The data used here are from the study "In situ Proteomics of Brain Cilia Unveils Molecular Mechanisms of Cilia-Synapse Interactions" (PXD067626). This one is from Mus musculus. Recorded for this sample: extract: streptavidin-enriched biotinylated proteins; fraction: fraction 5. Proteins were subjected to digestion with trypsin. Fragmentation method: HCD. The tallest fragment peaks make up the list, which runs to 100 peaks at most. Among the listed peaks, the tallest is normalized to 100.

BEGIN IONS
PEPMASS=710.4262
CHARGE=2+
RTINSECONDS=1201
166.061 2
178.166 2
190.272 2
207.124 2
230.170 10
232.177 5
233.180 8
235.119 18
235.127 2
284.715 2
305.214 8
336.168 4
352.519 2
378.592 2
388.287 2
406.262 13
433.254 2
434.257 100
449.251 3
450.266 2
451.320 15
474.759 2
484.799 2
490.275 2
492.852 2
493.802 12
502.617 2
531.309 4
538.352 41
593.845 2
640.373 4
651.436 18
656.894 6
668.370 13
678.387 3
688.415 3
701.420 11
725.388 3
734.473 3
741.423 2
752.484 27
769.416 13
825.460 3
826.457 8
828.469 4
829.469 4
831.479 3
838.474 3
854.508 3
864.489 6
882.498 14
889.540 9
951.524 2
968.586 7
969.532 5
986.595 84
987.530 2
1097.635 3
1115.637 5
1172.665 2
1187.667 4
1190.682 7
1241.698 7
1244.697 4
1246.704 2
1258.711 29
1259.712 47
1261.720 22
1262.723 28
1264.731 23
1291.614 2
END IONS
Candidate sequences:
1. [TMTpro]-EPHTISK[TMTpro] (99%)
Modifications: a TMTpro tag on the N-terminus and a TMTpro tag on K7
Explained intensity: 62%
Cleavages seen: 6 of 6
Protein match: Lysophospholipase D GDPD1 (Gdpd1, Q9CRY7)
Protein positions: 240-246
Species: Mus musculus
Stretches of unproven order: none
Fragment assignments: 451.320 y1, 538.352 y2, 651.436 y3, 752.484 y4, 889.540 y5, 986.595 y6, 493.802 y6^2, 434.257 b1, 531.309 b2, 668.370 b3, 769.416 b4, 882.498 b5, 969.532 b6, 734.473 y4-18, 968.586 y6-18, 484.799 y6-18^2, 864.489 b5-18, 951.524 b6-18, 406.262 a1, 640.373 a3, 741.423 a4, 854.508 a5, 701.420 p-18^2, 207.124 int. PH-28, 235.119 int. PH, 336.168 int. PHT, 449.251 int. PHTI, 305.214 intact tag